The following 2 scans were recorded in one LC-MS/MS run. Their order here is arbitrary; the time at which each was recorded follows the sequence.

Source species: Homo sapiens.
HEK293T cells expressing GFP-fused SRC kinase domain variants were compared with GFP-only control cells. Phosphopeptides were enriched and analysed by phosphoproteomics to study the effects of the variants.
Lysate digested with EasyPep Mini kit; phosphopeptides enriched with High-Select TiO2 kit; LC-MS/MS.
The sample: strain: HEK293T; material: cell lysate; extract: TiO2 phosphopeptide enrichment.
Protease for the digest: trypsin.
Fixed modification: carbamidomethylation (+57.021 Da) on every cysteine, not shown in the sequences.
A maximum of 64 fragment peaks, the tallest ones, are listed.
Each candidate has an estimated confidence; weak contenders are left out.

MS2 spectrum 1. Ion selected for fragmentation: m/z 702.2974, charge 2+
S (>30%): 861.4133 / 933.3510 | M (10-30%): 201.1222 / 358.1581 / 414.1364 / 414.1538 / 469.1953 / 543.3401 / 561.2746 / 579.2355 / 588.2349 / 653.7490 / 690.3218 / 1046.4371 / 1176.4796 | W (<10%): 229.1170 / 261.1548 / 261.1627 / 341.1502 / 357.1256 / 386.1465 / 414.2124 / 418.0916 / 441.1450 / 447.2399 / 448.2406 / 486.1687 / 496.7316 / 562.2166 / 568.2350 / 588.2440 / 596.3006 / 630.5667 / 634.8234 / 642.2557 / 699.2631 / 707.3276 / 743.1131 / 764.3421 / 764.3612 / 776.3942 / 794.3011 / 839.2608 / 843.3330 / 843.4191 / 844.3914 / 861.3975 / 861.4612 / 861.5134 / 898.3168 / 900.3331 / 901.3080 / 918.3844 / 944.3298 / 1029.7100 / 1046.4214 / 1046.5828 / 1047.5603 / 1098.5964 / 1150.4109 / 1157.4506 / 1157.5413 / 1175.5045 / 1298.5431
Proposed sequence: DLELY(ph)ENWNK [99%]
Ions assigned: y6+ 933.3510, y8-H2O++ 579.2355, y7+ 1046.4371, y4+ 561.2746, b3+ 358.1581, y5+ 690.3218, a2+ 201.1222, y8++ 588.2440, b6+ 843.3330, b2+ 229.1170, y2+ 261.1548, y3+ 447.2399, y8-H2O+ 1157.4506
Eluted at 35.9 min

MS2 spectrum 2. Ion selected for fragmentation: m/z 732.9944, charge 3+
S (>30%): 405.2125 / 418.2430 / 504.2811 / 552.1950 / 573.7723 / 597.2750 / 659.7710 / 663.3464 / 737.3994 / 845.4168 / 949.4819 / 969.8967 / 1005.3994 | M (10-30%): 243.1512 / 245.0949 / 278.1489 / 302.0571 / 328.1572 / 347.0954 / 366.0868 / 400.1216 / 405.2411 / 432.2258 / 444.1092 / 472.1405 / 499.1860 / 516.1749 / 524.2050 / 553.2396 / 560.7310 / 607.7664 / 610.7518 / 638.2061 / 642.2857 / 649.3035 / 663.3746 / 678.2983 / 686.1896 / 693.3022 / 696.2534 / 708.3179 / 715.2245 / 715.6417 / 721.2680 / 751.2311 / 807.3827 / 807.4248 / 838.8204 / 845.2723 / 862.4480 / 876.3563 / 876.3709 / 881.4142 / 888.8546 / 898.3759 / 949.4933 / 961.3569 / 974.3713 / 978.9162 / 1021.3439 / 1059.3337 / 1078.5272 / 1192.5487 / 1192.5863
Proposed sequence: GLAYVEY(ph)ENESQASQAVMK [99%]
Ions assigned: y6+ 663.3464, b5+ 504.2811, y16-NH3++ 969.8967, b8+ 1005.3994, y9+ 949.4819, b4+ 405.2125, y8-NH3+ 845.4168, y8+ 862.4480, y11+ 1192.5487, y14-NH3++ 838.8204, y2+ 278.1489, y10+ 1078.5272, b7+ 876.3563
Eluted at 33.9 min